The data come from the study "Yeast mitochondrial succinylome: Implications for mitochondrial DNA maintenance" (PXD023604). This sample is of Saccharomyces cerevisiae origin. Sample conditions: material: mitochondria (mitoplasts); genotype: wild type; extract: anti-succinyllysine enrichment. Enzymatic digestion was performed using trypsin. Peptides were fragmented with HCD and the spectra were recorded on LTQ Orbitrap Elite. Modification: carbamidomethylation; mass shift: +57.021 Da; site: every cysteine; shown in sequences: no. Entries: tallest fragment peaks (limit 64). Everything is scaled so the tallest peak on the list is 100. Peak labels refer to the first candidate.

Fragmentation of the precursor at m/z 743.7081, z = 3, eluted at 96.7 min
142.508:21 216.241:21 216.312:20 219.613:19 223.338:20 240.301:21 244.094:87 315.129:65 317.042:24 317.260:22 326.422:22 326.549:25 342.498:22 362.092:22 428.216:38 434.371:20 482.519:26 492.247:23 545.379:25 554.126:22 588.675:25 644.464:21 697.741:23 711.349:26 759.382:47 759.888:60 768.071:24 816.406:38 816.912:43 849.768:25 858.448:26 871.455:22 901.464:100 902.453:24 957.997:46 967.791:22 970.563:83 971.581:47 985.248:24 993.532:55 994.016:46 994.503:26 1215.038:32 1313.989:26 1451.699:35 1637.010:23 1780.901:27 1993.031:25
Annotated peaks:
244.094  b2
315.129  b3
428.216  b4
759.382  y12++
759.888  y12++ isotope
816.406  y13++
816.912  y13++ isotope
901.464  y6
957.997  y16++
993.532  y17++
Best candidate: NEALGLNPPHGLDM[Oxidation]HITK[Succinyl]R
Posterior probability: 90%
Alternative assignments: nothing close
PTMs: oxidation on M14 and succinylation on K18; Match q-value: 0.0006; Protein: 30 kDa heat shock protein (HSP30, P25619)